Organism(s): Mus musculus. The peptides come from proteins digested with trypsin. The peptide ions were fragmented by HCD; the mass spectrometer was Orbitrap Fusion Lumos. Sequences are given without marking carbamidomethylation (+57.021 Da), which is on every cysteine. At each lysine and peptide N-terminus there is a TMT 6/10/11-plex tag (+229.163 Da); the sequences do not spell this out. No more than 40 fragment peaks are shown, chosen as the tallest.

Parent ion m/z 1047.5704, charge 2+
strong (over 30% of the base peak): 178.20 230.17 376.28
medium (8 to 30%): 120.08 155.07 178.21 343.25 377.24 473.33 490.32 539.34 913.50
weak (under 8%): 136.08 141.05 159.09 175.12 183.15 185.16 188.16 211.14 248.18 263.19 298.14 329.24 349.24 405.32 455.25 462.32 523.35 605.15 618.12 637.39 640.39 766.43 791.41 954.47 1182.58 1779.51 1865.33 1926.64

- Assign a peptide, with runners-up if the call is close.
  FIFEFIQNADTYK
ID confidence: 0.99

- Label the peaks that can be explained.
  - intact tag, 230.17
- y1, 376.28
- F immonium, 120.08
- b2, 490.32
- b1, 377.24
- b5, 913.50
- y2, 539.34
- y3, 640.39
- Y immonium, 136.08
- b4, 766.43
- a1, 349.24
- a2, 462.32
- b3, 637.39

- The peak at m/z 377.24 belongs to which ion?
  m/z 377.24 = b1; the first residue (F), charge 1+.

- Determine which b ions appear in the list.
  b1, b2, b3, b4 and b5.

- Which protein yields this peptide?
  N-fatty-acyl-amino acid synthase/hydrolase PM20D1 (Pm20d1, Q8C165), residues 482 to 494.